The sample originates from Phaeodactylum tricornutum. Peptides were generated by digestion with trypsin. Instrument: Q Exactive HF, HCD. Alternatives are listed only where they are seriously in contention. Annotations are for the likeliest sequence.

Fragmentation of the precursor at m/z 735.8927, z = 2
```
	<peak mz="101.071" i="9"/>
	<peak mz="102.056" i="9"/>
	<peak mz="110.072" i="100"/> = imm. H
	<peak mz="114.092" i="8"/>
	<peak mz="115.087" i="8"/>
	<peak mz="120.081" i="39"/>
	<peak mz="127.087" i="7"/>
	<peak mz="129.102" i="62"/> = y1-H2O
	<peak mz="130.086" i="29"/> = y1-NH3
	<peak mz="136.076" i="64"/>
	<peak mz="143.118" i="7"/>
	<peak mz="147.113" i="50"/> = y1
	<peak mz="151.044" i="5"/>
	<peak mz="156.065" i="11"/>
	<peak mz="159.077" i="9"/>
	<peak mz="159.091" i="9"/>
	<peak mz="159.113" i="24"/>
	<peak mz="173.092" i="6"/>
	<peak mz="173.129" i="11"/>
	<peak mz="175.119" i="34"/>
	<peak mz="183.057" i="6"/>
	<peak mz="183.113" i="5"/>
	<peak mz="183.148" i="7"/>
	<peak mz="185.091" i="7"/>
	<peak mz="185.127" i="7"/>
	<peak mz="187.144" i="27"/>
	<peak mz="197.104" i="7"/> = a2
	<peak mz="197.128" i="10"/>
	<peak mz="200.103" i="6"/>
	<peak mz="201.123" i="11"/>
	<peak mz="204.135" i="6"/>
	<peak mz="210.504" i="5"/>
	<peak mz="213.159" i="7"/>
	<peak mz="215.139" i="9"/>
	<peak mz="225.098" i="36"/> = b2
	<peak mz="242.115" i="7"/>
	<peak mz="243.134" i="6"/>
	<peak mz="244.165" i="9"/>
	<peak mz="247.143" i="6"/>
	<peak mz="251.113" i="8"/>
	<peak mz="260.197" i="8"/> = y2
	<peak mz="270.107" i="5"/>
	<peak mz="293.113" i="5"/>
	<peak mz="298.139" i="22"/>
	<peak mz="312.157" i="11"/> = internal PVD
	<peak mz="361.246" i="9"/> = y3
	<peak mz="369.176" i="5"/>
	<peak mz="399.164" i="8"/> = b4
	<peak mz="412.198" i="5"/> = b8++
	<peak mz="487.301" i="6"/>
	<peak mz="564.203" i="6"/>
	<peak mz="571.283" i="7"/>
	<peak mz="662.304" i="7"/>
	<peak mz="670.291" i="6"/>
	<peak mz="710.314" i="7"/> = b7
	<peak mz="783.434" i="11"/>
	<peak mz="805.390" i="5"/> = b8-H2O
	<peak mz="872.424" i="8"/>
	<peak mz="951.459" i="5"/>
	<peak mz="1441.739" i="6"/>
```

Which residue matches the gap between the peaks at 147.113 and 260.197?
The separation is 113.084, consistent with leucine or isoleucine (L/I) at residue mass 113.084.

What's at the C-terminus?
It is lysine (K).

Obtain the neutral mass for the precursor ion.
Using (m/z − 1.00728) × 2, the mass is 1469.771 Da.

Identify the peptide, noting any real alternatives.
HSSSPVDLTSVTLK
Conf.: 0.99

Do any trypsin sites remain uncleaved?
Count: 0.

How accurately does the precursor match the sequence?
The deviation from the calculated m/z of 735.8936 is -1.2 ppm.

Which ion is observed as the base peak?
That peak, m/z 110.072, is imm. H: the immonium ion of histidine.

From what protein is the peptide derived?
VWFA domain-containing protein (PTTT1_LOCUS27084, A0A8J9TED1), residues 216 to 229.